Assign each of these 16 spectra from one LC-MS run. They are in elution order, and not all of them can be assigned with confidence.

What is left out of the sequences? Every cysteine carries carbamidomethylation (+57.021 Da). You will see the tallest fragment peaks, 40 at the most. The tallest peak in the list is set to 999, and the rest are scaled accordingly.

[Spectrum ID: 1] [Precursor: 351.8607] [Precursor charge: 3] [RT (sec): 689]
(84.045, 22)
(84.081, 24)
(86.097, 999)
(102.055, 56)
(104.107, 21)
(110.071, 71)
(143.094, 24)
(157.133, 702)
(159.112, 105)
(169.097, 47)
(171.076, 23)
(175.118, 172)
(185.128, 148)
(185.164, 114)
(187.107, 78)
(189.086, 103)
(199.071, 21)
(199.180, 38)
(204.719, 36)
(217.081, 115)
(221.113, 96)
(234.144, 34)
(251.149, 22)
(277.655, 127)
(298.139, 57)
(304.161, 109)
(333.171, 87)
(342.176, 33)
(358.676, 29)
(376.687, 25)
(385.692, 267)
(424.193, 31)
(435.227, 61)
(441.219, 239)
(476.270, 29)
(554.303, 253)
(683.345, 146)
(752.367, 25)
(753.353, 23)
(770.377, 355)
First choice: ALVSQ(deam)LHER (prob. 99%)
Peak assignments: y1 +R at 175.118; y2 +E at 304.161; y3 +H at 441.219; y3++ at 221.113; y4 +L at 554.303; y4++ at 277.655; y5 +Q(deam) at 683.345; y5++ at 342.176; y6 +S at 770.377; y6++ at 385.692; y7++ +V at 435.227; b2 +AL at 185.128; y3-NH3 at 424.193; y5-H2O++ at 333.171; y6-H2O at 752.367; y6-NH3 at 753.353; y6-H2O++ at 376.687; a2 at 157.133; internal VS-CO at 159.112; internal VS-H2O at 169.097; internal VS at 187.107; internal SQ(deam)-CO at 189.086; internal SQ(deam)-H2O at 199.071; internal SQ(deam) at 217.081; internal LH at 251.149; immonium E-H2O at 84.045; immonium L/I at 86.097; immonium E at 102.055; immonium H at 110.071

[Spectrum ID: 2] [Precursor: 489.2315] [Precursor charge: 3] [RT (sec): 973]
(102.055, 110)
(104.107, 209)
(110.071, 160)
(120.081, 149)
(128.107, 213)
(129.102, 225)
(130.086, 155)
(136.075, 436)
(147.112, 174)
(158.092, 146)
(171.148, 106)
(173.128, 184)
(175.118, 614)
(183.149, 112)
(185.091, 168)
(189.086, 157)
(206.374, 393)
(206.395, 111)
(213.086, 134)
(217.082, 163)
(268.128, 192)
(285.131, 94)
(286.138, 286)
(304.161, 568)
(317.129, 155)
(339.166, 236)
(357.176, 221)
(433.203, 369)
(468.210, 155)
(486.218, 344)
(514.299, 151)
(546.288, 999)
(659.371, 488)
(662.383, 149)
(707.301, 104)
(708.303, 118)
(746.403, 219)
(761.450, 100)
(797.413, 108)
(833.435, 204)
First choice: (+26)-TGTAEM(ox)SSILEER (prob. 85%)
Peak assignments: y1 +R at 175.118; y2 +E at 304.161; y3 +E at 433.203; y4 +L at 546.288; y5 +I at 659.371; y6 +S at 746.403; y7 +S at 833.435; b2 +(+26)-TG at 185.091; b3 +T at 286.138; b4 +A at 357.176; b5 +E at 486.218; y1-NH3 at 158.092; b3-H2O at 268.128; b4-H2O at 339.166; b5-H2O at 468.210; immonium E at 102.055

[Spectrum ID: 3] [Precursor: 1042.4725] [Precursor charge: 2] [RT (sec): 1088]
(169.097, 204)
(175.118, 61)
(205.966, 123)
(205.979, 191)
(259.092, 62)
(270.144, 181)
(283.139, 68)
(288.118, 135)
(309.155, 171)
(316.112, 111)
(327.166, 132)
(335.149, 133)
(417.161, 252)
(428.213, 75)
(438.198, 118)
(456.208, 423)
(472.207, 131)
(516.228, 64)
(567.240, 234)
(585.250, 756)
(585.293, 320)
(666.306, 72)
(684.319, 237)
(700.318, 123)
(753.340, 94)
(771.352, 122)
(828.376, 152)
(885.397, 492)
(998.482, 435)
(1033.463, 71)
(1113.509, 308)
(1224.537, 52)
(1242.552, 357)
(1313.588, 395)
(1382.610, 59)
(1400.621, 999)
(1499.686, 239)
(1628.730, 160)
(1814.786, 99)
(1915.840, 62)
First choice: (+26)-AATGEEVSAEDLGGADLHCR (prob. 90%)
Peak assignments: y1 +R at 175.118; y2 +C at 335.149; y3 +H at 472.207; y4 +L at 585.293; y5 +D at 700.318; y7 +GA at 828.376; y8 +G at 885.397; y9 +L at 998.482; y10 +D at 1113.509; y11 +E at 1242.552; y13 +SA at 1400.621; y14 +V at 1499.686; y15 +E at 1628.730; y17 +GE at 1814.786; y18 +T at 1915.840; b2 +(+26)-AA at 169.097; b3 +T at 270.144; b4 +G at 327.166; b5 +E at 456.208; b6 +E at 585.250; b7 +V at 684.319; b8 +S at 771.352; b14 at 1313.588; y11-H2O at 1224.537; y13-H2O at 1382.610; b4-H2O at 309.155; b5-H2O at 438.198; b6-H2O at 567.240; b7-H2O at 666.306; b8-H2O at 753.340; a5 at 428.213; precursor-H2O++ at 1033.463; internal EE at 259.092; internal TGE at 288.118; internal GEE at 316.112; internal TGEE at 417.161

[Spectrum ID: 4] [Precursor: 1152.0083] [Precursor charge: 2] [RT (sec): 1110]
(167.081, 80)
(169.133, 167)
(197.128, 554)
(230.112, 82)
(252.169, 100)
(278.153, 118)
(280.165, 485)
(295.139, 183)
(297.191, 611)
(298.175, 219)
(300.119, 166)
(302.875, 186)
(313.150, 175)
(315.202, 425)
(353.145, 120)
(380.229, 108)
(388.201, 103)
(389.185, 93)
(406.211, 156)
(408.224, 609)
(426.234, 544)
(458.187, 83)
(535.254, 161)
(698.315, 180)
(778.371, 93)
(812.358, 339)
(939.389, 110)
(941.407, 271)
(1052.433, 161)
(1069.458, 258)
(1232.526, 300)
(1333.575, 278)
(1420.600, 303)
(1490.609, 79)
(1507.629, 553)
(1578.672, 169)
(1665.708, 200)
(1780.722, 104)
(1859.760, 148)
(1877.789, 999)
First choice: (+26)-LGTQPDSASSTYQENYEQMK (prob. 90%)
Peak assignments: y2 +MK at 278.153; y3 +Q at 406.211; y4 +E at 535.254; y5 +Y at 698.315; y6 +N at 812.358; y7 +E at 941.407; y8 +Q at 1069.458; y9 +Y at 1232.526; y10 +T at 1333.575; y11 +S at 1420.600; y12 +S at 1507.629; y13 +A at 1578.672; y14 +S at 1665.708; y15 +D at 1780.722; y16 +P at 1877.789; y16++ at 939.389; b2 +(+26)-LG at 197.128; b3 +T at 298.175; b4 +Q at 426.234; y3-H2O at 388.201; y3-NH3 at 389.185; y8-NH3 at 1052.433; y12-NH3 at 1490.609; y16-H2O at 1859.760; b3-H2O at 280.165; b4-H2O at 408.224; b8-H2O at 778.371; a2 at 169.133; internal TQ at 230.112; internal PDS at 300.119; internal PDSAS at 458.187

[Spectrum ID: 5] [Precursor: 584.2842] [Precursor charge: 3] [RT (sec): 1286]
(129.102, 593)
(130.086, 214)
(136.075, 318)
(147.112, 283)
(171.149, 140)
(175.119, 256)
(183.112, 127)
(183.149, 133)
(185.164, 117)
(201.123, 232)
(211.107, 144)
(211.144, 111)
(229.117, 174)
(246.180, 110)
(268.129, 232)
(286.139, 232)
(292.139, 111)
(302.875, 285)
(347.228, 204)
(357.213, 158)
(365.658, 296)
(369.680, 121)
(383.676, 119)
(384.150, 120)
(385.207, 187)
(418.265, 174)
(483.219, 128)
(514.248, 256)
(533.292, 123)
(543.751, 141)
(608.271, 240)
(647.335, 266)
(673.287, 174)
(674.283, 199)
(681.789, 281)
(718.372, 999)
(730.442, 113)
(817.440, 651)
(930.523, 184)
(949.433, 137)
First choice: (ac)-VSGVECM(ox)IVANDATVK (prob. 90%)
Peak assignments: y1 +K at 147.112; y2 +V at 246.180; y3 +T at 347.228; y4 +A at 418.265; y5 +D at 533.292; y6 +N at 647.335; y7 +A at 718.372; y8 +V at 817.440; y9 +I at 930.523; b2 +(ac)-VS at 229.117; b3 +G at 286.139; b4 +V at 385.207; b5 +E at 514.248; b6 +C at 674.283; y1-H2O at 129.102; y1-NH3 at 130.086; b2-H2O at 211.107; b3-H2O at 268.129; a2 at 201.123; a4 at 357.213

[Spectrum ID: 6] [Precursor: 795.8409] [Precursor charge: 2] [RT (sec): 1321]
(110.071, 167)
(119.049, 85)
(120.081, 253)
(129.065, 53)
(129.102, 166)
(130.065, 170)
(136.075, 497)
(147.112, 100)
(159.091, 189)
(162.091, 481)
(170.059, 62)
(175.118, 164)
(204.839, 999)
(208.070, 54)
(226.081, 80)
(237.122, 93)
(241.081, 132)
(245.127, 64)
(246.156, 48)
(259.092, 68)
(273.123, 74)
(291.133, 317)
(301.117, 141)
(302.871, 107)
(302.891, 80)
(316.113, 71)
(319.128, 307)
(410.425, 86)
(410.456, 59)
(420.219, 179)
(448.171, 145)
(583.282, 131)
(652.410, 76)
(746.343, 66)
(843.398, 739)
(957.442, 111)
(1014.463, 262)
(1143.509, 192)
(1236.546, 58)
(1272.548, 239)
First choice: (ac)-FEEEGNPYYSSAR (prob. 85%)
Peak assignments: y1 +R at 175.118; y2 +A at 246.156; y4 +SS at 420.219; y5 +Y at 583.282; y6 +Y at 746.343; y7 +P at 843.398; y8 +N at 957.442; y9 +G at 1014.463; y10 +E at 1143.509; y11 +E at 1272.548; b2 +(ac)-FE at 319.128; b3 +E at 448.171; b2-H2O at 301.117; a1 at 162.091; a2 at 291.133; internal EE-H2O at 241.081; internal EE at 259.092; internal EEG at 316.113; immonium F at 120.081; immonium Y at 136.075

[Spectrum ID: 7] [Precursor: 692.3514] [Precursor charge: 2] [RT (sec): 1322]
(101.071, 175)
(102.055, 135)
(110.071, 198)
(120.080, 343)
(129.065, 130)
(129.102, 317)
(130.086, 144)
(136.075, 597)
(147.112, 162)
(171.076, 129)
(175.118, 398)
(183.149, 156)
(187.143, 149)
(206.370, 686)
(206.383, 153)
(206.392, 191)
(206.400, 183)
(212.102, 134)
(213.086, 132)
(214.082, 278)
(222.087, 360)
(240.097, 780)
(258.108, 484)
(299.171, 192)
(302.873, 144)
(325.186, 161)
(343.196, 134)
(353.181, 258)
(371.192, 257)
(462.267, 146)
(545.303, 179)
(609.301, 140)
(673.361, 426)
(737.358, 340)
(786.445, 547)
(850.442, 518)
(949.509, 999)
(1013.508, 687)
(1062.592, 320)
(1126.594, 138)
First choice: (ac)-NTLYLQM(ox)SSLR (prob. 80%)
Peak assignments: y1 +R at 175.118; y4 +SSL at 462.267; y5 +M(ox) at 609.301; y6 +Q at 737.358; y7 +L at 850.442; y8 +Y at 1013.508; y9 +L at 1126.594; b2 +(ac)-NT at 258.108; b3 +L at 371.192; y5-CH4SO at 545.303; y6-CH4SO at 673.361; y7-CH4SO at 786.445; y8-CH4SO at 949.509; y9-CH4SO at 1062.592; b2-H2O at 240.097; b3-H2O at 353.181; a1 at 129.065; a3 at 343.196; immonium Q at 101.071; immonium Y at 136.075

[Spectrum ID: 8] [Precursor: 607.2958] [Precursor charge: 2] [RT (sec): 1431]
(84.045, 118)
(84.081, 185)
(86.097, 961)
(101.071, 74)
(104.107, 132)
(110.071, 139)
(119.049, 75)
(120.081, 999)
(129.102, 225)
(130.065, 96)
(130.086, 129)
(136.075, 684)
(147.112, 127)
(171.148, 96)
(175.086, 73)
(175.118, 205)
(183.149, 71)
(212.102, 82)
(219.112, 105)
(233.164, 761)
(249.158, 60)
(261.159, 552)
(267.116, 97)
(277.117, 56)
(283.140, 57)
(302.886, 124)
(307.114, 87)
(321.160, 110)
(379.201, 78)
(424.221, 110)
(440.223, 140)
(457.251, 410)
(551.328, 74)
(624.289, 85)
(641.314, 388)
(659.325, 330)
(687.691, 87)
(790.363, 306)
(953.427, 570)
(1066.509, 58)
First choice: FLYMW(ox)PNAR (prob. 75%)
Peak assignments: y1 +R at 175.118; y4 +PNA at 457.251; y5 +W(ox) at 659.325; y6 +M at 790.363; y7 +Y at 953.427; y8 +L at 1066.509; b2 +FL at 261.159; b3 +Y at 424.221; y4-NH3 at 440.223; a2 at 233.164; internal PN at 212.102; internal PNA at 283.140; immonium L/I at 86.097; immonium F at 120.081; immonium Y at 136.075

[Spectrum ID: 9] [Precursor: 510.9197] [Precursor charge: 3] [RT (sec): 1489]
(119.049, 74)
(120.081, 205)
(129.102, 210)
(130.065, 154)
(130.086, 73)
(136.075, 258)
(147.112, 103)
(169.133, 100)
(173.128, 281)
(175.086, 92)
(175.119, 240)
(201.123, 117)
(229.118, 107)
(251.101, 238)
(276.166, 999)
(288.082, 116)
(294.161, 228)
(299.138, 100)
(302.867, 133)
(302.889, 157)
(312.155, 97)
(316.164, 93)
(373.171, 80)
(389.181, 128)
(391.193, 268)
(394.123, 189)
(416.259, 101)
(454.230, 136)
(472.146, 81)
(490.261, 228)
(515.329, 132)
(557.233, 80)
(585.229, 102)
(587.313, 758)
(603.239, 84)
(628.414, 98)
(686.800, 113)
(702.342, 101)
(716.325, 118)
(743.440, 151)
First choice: LW(ox)DDGIIDPVDTR (prob. 70%)
Peak assignments: y1 +R at 175.119; y2 +T at 276.166; y3 +D at 391.193; y4 +V at 490.261; y5 +P at 587.313; y5++ at 294.161; y6 +D at 702.342; b2 +LW(ox) at 316.164; b5 +DDG at 603.239; b6 +I at 716.325; b5-H2O at 585.229; internal ID-CO at 201.123; internal ID at 229.118; internal DDG at 288.082; internal DPV at 312.155

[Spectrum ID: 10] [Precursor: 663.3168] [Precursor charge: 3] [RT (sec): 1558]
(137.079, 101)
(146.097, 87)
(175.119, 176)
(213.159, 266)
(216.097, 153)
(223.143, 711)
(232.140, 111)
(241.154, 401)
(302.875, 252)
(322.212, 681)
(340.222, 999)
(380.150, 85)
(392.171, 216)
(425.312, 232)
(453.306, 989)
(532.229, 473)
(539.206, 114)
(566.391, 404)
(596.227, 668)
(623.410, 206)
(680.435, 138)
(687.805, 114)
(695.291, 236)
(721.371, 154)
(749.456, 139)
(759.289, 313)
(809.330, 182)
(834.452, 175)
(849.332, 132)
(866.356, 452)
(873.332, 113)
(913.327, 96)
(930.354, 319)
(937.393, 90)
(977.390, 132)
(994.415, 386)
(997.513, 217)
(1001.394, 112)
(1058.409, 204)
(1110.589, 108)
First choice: (+26)-ITVIIGGSYGAGNYGM(ox)CGR (prob. 90%)
Peak assignments: y1 +R at 175.119; y2 +G at 232.140; y3 +C at 392.171; y4 +M(ox) at 539.206; y5 +G at 596.227; y6 +Y at 759.289; y6++ at 380.150; y7 +N at 873.332; y8 +G at 930.354; y9 +A at 1001.394; y10 +G at 1058.409; b2 +(+26)-IT at 241.154; b3 +V at 340.222; b4 +I at 453.306; b5 +I at 566.391; b6 +G at 623.410; b7 +G at 680.435; y5-CH4SO at 532.229; y6-CH4SO at 695.291; y7-CH4SO at 809.330; y8-CH4SO at 866.356; y8-NH3 at 913.327; y9-CH4SO at 937.393; y10-CH4SO at 994.415; b2-H2O at 223.143; b3-H2O at 322.212; b8-H2O at 749.456; a2 at 213.159; a4 at 425.312

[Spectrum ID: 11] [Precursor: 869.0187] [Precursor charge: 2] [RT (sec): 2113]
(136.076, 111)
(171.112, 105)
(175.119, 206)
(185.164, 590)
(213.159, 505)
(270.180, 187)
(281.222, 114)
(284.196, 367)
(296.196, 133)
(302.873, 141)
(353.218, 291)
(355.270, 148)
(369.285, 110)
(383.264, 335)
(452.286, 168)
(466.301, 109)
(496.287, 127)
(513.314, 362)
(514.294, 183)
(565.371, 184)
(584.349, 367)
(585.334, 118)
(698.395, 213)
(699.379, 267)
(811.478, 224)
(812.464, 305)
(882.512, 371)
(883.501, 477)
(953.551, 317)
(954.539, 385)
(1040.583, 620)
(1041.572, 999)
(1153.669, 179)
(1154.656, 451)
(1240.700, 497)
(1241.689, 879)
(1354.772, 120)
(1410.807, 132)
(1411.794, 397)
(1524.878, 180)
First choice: LVLGLSLSAALN(deam)APIQR (prob. 95%)
Peak assignments: y1 +R at 175.119; y4 +PIQ at 513.314; y5 +A at 584.349; y6 +N(deam) at 699.379; y7 +L at 812.464; y8 +A at 883.501; y9 +A at 954.539; y10 +S at 1041.572; y11 +L at 1154.656; y12 +S at 1241.689; y13 +L at 1354.772; y14 +G at 1411.794; y15 +L at 1524.878; b2 +LV at 213.159; b4 +LG at 383.264; y4-NH3 at 496.287; b6-H2O at 565.371; a2 at 185.164; a4 at 355.270; internal LG at 171.112; internal VLG at 270.180; internal LGL at 284.196

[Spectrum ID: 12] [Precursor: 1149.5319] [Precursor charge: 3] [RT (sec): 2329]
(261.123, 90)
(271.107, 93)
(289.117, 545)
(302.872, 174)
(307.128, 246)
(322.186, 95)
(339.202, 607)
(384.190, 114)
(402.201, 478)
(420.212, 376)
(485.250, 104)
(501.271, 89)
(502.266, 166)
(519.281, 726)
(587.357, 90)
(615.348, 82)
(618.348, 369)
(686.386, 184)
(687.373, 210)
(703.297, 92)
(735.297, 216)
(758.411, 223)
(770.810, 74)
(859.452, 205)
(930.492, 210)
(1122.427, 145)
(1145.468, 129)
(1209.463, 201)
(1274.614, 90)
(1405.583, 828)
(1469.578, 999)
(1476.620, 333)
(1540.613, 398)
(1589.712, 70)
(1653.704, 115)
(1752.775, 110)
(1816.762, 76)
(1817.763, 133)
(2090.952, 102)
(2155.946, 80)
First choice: (ac)-YTIVVSATASDAAPLQYLAPYSGCSM(ox)GEYFR (prob. 40%)
Peak assignments: y2 +FR at 322.186; y3 +Y at 485.250; y9 at 1122.427; y10 +S at 1209.463; y12 +PY at 1469.578; y12++ at 735.297; y13 +A at 1540.613; y13++ at 770.810; y14 +L at 1653.704; y15 +Y at 1816.762; b2 +(ac)-YT at 307.128; b3 +I at 420.212; b4 +V at 519.281; b5 +V at 618.348; y10-CH4SO at 1145.468; y12-CH4SO at 1405.583; y12-CH4SO++ at 703.297; y13-CH4SO at 1476.620; y15-CH4SO at 1752.775; y18-CH4SO at 2090.952; b2-H2O at 289.117; b3-H2O at 402.201; b4-H2O at 501.271; b6-H2O at 687.373; b7-H2O at 758.411; b8-H2O at 859.452; b9-H2O at 930.492; b13-H2O at 1274.614; internal PY at 261.123; internal PLQ at 339.202; internal PLQY at 502.266; internal PLQYL at 615.348; internal PLQYLA at 686.386; y15 M+1 at 1817.763

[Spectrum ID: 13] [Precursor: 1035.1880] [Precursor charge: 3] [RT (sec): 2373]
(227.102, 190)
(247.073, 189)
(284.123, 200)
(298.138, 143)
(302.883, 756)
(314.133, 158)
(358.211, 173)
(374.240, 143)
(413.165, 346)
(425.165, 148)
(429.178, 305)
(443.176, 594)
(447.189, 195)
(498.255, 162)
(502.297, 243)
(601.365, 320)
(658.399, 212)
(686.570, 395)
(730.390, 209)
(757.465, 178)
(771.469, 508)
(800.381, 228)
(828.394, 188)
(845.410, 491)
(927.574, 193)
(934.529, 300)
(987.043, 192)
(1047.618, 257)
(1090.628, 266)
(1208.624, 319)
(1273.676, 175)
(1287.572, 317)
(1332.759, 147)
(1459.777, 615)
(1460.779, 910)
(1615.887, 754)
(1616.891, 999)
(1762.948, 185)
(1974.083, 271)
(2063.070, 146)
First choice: K(fo)MDVTIEPSEEPLFPADELYGIVGANLK (prob. 30%)
Peak assignments: y3 +NLK at 374.240; y5 +GA at 502.297; y6 +V at 601.365; y8 +GI at 771.469; y9 +Y at 934.529; y10 +L at 1047.618; y14 at 1459.777; y14++ at 730.390; b7 at 845.410; b11 at 1287.572; y12-H2O at 1273.676; internal PAD at 284.123; internal EPS at 314.133; internal PLF at 358.211; internal PADE at 413.165; internal EPSE at 443.176; internal MDVT at 447.189; y14 M+1 at 1460.779

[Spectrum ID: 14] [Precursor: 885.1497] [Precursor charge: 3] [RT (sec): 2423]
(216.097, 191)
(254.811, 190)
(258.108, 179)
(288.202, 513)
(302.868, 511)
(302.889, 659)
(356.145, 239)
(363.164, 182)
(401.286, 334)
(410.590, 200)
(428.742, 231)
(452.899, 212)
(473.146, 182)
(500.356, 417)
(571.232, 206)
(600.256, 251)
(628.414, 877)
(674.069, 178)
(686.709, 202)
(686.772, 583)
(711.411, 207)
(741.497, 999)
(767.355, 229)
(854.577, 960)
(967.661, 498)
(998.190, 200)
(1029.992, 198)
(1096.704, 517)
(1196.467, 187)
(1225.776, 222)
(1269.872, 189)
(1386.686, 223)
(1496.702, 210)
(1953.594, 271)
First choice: SAGPEETLQATGPTSQELLLQVLLR via the M+2 peak (prob. 90%)
Peak assignments: y2 +LR at 288.202; y3 +L at 401.286; y4 +V at 500.356; y5 +Q at 628.414; y6 +L at 741.497; y7 +L at 854.577; y8 +L at 967.661; y9 +E at 1096.704; b3 +SAG at 216.097; b6 +PEE at 571.232; b8-H2O at 767.355; internal QE at 258.108; internal PEE at 356.145

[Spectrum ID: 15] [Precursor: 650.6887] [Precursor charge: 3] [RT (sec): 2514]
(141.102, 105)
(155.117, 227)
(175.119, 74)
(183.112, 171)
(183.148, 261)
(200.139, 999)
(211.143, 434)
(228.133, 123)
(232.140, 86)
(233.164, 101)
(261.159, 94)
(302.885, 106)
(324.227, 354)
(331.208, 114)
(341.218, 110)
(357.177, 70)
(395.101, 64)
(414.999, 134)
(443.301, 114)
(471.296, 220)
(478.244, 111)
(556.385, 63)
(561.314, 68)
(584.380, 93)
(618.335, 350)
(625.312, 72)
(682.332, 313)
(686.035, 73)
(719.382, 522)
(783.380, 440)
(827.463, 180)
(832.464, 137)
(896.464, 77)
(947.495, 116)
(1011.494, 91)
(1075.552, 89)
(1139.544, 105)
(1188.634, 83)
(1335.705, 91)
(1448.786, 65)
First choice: NIPLLFLQN(deam)ITGFM(ox)VGR (prob. 90%) or NIPLLFLQ(deam)NITGFM(ox)VGR (prob. 10%)
Localization is not certain.
Peak assignments, assuming the first: y1 +R at 175.119; y2 +G at 232.140; y3 +V at 331.208; y4 +M(ox) at 478.244; y5 +F at 625.312; y6 +G at 682.332; y7 +T at 783.380; y8 +I at 896.464; y9 +N(deam) at 1011.494; y10 +Q at 1139.544; b2 +NI at 228.133; y5-CH4SO at 561.314; y6-CH4SO at 618.335; y7-CH4SO at 719.382; y8-CH4SO at 832.464; y9-CH4SO at 947.495; y10-CH4SO at 1075.552; y11-CH4SO at 1188.634; y12-CH4SO at 1335.705; y13-CH4SO at 1448.786; a2 at 200.139; internal IPL at 324.227; internal LQN(deam) at 357.177; internal PLLF at 471.296; internal PLLFL at 584.380

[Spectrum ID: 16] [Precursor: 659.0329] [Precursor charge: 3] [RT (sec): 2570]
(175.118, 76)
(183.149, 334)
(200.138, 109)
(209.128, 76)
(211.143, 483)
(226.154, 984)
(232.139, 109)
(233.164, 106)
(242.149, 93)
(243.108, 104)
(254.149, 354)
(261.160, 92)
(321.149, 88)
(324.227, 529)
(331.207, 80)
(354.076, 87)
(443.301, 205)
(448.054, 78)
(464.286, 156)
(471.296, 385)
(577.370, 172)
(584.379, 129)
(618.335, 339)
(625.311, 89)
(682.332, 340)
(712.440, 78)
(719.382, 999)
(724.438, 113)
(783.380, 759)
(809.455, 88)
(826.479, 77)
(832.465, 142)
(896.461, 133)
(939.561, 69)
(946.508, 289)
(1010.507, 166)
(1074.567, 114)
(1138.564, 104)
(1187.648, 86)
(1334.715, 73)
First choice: (+26)-NIPLLFLQNITGFM(ox)VGR (prob. 85%)
Peak assignments: y1 +R at 175.118; y2 +G at 232.139; y3 +V at 331.207; y5 +FM(ox) at 625.311; y6 +G at 682.332; y7 +T at 783.380; y8 +I at 896.461; y9 +N at 1010.507; y10 +Q at 1138.564; b2 +(+26)-NI at 254.149; b4 +PL at 464.286; b5 +L at 577.370; b6 +F at 724.438; y6-CH4SO at 618.335; y7-CH4SO at 719.382; y8-CH4SO at 832.465; y9-CH4SO at 946.508; y10-CH4SO at 1074.567; y11-CH4SO at 1187.648; y12-CH4SO at 1334.715; a2 at 226.154; internal IP-CO at 183.149; internal IP at 211.143; internal LF-CO at 233.164; internal LQ at 242.149; internal QN at 243.108; internal LF at 261.160; internal IPL at 324.227; internal PLLF at 471.296; internal PLLFL at 584.379; internal PLLFLQ at 712.440

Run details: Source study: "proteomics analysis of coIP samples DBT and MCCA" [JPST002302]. The specimen is from Mus musculus. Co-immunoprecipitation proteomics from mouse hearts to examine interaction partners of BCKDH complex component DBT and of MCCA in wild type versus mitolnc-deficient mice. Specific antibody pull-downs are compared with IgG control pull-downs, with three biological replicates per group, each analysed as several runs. The sample: treatment: anti-MCCA antibody pull-down. For digestion, trypsin was used. Fragmentation was carried out by HCD, with Q Exactive as the instrument.